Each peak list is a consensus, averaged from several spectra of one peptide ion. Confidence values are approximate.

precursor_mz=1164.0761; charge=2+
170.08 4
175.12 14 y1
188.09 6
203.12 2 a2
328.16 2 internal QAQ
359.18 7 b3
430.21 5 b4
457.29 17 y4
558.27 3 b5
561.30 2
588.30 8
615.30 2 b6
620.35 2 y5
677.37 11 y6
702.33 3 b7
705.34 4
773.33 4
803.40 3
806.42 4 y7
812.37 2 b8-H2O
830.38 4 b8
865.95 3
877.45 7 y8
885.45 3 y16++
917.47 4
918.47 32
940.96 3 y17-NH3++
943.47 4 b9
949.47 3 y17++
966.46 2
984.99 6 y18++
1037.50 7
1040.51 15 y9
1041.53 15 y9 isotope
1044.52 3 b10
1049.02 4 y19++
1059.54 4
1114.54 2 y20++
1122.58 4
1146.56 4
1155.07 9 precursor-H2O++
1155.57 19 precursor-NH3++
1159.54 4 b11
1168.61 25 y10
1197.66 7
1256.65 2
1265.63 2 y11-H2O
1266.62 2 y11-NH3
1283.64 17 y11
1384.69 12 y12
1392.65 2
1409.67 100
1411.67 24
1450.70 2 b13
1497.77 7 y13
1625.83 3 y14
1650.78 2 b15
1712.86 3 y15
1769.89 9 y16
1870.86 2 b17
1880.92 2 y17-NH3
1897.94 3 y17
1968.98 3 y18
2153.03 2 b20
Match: VMQAQGSQLTN[Deamidated]KYAEGYPGKR
Certainty: almost certain
Calculated mass: 2326.1376 Da
Bond coverage: 18 of 20
Organism: Escherichia coli
Order not fixed by the main ion series: P18-K20

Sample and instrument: Sample: Escherichia coli. Fragment ions were generated by HCD.